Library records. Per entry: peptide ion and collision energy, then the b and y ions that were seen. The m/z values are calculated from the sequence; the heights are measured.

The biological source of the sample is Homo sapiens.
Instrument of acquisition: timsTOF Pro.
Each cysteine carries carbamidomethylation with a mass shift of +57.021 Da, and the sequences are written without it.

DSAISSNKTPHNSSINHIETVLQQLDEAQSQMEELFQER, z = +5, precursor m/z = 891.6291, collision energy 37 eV
274.103 35 b3
579.289 81 y4
670.315 51 b13++
692.373 33 y5
712.827 61 y11++
713.831 67 b14++
770.374 33 b15++
821.415 48 y6
827.395 100 b16++
904.437 44 b9
950.458 76 y7
1016.988 78 b19++
1081.498 43 y8
1111.523 87 y18++
1117.046 74 b21++
1209.557 61 y9
1211.581 29 y20++
1296.589 84 y10
1301.646 67 b24++
1426.656 28 b14

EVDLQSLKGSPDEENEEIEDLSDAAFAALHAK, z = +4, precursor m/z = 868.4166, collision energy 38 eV
344.145 36 b3
457.229 33 b4
468.293 45 y4
529.280 59 b10++
539.330 100 y5
551.288 60 y11++
607.830 45 y12++
610.367 22 y6
729.865 70 y14++
757.436 67 y7
786.407 58 y15++
828.473 52 y8
899.510 64 y9
913.499 38 b8
915.449 95 y17++
950.426 92 b17++
970.520 50 b9
972.471 56 y18++
1014.537 50 y10
1057.552 52 b10
1101.569 25 y11
1129.003 48 b20++
1207.553 50 y22++
1329.680 7 y13

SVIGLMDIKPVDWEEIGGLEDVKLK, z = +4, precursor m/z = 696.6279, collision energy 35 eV
260.197 37 y2
357.213 55 b4
388.292 35 y3
470.297 28 b5
479.782 6 y9++
487.360 48 y4
536.324 66 y10++
601.338 48 b6
602.387 54 y5
634.850 41 b12++
716.365 33 b7
731.430 30 y6
829.449 100 b8
844.514 21 y7
901.535 45 y8
913.980 48 y16++
958.557 85 y9
978.028 51 y17++
1071.641 41 y10
1157.604 34 y20++
1200.683 29 y11
1329.726 17 y12

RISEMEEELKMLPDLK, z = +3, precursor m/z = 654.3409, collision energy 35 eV
260.197 96 y2
472.277 75 y4
486.267 50 b4
585.361 41 y5
617.308 44 b5
623.311 100 b10++
688.831 84 b11++
716.401 71 y6
745.373 91 b12++
746.350 38 b6
844.496 47 y7
851.413 67 b14++
875.393 72 b7
907.955 50 b15++
1004.435 73 b8
1117.519 50 b9

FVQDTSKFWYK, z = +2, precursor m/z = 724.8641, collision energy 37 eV
643.324 28 y4
771.419 25 y5
858.451 64 y6
959.499 100 y7
1074.526 33 y8